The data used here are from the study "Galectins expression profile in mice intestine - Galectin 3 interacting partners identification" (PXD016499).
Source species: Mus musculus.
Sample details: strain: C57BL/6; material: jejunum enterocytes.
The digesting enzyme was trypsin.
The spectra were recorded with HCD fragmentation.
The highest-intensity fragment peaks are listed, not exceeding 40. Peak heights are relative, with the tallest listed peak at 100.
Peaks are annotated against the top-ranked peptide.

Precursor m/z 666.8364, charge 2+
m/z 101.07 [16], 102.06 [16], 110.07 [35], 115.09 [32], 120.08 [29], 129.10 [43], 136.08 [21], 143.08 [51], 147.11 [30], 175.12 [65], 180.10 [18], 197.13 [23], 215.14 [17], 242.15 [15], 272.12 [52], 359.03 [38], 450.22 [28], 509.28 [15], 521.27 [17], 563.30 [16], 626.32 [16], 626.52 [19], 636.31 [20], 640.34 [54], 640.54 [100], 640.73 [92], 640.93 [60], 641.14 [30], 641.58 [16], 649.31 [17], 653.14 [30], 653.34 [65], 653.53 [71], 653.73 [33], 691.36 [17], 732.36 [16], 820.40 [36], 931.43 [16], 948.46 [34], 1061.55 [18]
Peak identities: 101.07 immonium Q | 102.06 immonium E | 115.09 a2 | 129.10 y1-H2O | 143.08 b2 | 147.11 y1 | 272.12 b3 | 450.22 y4 | 563.30 y5 | 691.36 y6 | 820.40 y7 | 931.43 y8-NH3 | 948.46 y8 | 1061.55 y9
Ranked matches:
1. AAELQEQLSSEK | almost certain
Mods: none; Formula: C55H93N15O23; Calculated monoisotopic mass: 1331.6569 Da; Explained intensity: 30%; Protein's organism: Mus musculus